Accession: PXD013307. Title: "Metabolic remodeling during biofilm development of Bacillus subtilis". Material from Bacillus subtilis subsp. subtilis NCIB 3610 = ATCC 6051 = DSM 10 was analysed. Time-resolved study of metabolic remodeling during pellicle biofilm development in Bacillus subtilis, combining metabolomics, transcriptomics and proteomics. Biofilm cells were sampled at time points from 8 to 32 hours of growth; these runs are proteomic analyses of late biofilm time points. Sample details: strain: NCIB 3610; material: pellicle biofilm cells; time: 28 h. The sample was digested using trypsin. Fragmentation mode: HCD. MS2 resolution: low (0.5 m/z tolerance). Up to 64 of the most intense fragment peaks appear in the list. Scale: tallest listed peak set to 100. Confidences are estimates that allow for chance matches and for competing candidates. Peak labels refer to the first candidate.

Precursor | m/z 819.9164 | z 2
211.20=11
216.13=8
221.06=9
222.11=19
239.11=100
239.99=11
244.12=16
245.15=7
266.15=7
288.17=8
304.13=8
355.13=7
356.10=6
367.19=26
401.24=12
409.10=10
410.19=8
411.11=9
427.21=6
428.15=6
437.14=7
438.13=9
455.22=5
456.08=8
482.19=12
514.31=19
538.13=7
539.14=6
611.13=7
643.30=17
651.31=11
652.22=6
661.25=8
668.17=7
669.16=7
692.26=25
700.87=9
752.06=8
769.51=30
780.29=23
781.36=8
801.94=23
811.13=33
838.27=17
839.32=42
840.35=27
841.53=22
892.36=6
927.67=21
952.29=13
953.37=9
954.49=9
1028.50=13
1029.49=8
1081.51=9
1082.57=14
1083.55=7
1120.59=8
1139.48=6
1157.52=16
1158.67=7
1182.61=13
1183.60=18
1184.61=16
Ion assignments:
mz,ion
288.17,y2 +IR
401.24,y3 +L
514.31,y4 +L
643.30,y5 +E
780.29,y6 +H
927.67,y7 +F
1028.50,y8 +T
1157.52,y9 +E
700.87,y11 2+ +QD
769.51,y12 2+ +H
239.11,b2 +TH
367.19,b3 +Q
482.19,b4 +D
611.13,b5 +E
1139.48,y9-H2O
221.06,b2-H2O
211.20,a2
811.13,parent-H2O 2+
781.36,y6 isotope
1029.49,y8 isotope
1158.67,y9 isotope
Proposed peptides:
1) THQDETFHELLIR: confident, 99%
PTMs: none
Calculated mass: 1637.8162 Da
Error: +1.3 ppm
Backbone bonds with an ion: 11 of 12
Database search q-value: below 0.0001
From protein: Plipastatin synthase subunit E (ppsE, O31827)
Species: Bacillus subtilis